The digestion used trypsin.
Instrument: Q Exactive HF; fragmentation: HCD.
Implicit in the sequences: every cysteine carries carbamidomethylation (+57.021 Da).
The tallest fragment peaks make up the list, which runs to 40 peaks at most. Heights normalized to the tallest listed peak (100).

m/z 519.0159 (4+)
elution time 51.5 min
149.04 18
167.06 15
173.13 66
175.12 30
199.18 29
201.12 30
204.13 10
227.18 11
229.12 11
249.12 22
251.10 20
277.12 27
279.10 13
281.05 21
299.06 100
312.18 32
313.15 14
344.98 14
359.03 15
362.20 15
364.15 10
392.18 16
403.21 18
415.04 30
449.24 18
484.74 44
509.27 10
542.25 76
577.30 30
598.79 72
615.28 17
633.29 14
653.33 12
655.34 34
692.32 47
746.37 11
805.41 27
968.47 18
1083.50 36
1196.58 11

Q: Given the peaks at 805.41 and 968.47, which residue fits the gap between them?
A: A difference of 163.06 is observed; it matches tyrosine (Y), residue mass 163.06.

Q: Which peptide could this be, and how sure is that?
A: TVFESSIIIDYLDQHHR
Confidence: high, 99%

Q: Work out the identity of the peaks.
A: y8^2 542.25, y9^2 598.79, a2 173.13, y5 692.32, y7^2 484.74, y8 1083.50, y10^2 655.34, y2 312.18, y1 175.12, y4 577.30, b2 201.12, int. II-28 199.18, y6 805.41, int. FE 277.12, int. FE-28 249.12, int. DY-28 251.10, y7 968.47, y6^2 403.21, y3 449.24, int. IDY 392.18, b6-18 633.29, int. DY 279.10, int. II 227.18, b7-18 746.37, y9 1196.58, int. ID 229.12, int. FES 364.15